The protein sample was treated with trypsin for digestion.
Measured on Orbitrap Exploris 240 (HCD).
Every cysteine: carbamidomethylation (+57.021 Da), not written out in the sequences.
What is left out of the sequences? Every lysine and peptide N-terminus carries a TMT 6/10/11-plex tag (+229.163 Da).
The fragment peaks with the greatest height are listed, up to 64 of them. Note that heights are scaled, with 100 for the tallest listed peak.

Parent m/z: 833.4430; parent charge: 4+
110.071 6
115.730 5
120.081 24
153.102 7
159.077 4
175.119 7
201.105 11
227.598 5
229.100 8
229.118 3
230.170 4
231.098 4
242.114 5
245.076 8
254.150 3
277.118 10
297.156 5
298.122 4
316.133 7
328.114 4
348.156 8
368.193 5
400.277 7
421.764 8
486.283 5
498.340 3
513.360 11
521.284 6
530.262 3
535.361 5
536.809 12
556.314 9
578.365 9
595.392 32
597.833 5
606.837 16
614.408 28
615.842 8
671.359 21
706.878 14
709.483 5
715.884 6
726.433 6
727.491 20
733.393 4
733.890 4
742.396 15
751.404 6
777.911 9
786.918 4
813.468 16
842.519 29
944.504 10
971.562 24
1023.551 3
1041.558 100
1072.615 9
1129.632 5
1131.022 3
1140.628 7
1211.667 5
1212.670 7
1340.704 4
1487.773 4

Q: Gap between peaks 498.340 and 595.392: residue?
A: gap=97.052; residue=proline (P); residue mass=97.053

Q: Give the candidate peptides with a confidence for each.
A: AVLTIDETGTEAAAATVFEAVPMSMPPILR
Reliability: near certain, 99%

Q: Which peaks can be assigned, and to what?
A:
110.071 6 ?
115.730 5 ?
120.081 24 imm(F)
153.102 7 ?
159.077 4 internal TG
175.119 7 y1
201.105 11 internal PM-CO
227.598 5 ?
229.100 8 internal PM
229.118 3 internal ID
230.170 4 intact tag
231.098 4 internal ET
242.114 5 ?
245.076 8 internal DE
254.150 3 ?
277.118 10 internal FE
297.156 5 ?
298.122 4 internal PMS-H2O
316.133 7 internal PMS
328.114 4 ?
348.156 8 internal FEA
368.193 5 ?
400.277 7 b2
421.764 8 ?
486.283 5 ?
498.340 3 y4
513.360 11 b3
521.284 6 y9++
530.262 3 ?
535.361 5 ?
536.809 12 ?
556.314 9 ?
578.365 9 y5-NH3
595.392 32 y5
597.833 5 ?
606.837 16 ?
614.408 28 b4
615.842 8 ?
671.359 21 ?
706.878 14 ?
709.483 5 b5-H2O
715.884 6 ?
726.433 6 y6
727.491 20 b5
733.393 4 ?
733.890 4 ?
742.396 15 ?
751.404 6 ?
777.911 9 ?
786.918 4 ?
813.468 16 y7
842.519 29 b6
944.504 10 y8
971.562 24 b7
1023.551 3 y9-H2O
1041.558 100 y9
1072.615 9 b8
1129.632 5 b9
1131.022 3 ?
1140.628 7 y10
1211.667 5 y11
1212.670 7 b10-H2O
1340.704 4 y12
1487.773 4 y13

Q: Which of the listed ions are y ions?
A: y1, y4, y5, y6, y7, y8, y9, y10, y11, y12 and y13.